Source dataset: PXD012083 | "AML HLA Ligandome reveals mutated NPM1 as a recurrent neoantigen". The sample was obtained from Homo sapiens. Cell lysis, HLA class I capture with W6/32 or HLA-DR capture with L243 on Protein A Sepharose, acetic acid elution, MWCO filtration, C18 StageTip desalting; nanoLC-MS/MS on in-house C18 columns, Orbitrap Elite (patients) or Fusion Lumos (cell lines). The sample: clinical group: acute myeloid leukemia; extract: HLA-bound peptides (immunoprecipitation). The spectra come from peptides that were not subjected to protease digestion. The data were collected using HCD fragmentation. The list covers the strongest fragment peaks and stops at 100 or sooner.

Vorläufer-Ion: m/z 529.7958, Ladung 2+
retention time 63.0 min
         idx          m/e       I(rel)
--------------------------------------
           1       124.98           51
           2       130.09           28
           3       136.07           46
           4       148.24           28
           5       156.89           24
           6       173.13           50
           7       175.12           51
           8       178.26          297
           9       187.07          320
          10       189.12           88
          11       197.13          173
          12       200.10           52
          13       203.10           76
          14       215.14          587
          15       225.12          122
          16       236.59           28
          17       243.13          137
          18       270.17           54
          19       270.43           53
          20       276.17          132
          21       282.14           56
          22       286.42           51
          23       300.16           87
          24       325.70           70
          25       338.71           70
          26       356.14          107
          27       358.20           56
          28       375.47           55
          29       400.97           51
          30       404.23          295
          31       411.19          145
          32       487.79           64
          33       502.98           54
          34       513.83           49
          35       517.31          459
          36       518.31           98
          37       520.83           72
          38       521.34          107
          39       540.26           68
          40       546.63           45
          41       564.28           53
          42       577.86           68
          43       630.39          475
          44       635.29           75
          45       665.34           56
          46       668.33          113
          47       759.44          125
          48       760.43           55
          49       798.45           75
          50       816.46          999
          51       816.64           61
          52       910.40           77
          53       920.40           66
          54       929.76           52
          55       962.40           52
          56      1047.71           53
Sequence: EIGELLQTR (99%)
Mods: none
Calculated mass: 1057.5768 Da
Mass error: +0.3 ppm
Source protein: Adenylosuccinate synthetase isozyme 2 (ADSS2, P30520)
Protein's organism: Homo sapiens
Observed mass: 1057.577 Da
Order not fixed by the main ion series: E1-I2
What each peak is: y1+ at 175.12, GE internal at 187.07, a2+ at 215.14, b2-H2O+ at 225.12, b2+ at 243.13, y2+ at 276.17, b3-H2O+ at 282.14, b3+ at 300.16, y3+ at 404.23, b4-H2O+ at 411.19, y4+ at 517.31, y5+ at 630.39, y6+ at 759.44, y7-H2O+ at 798.45, y7+ at 816.46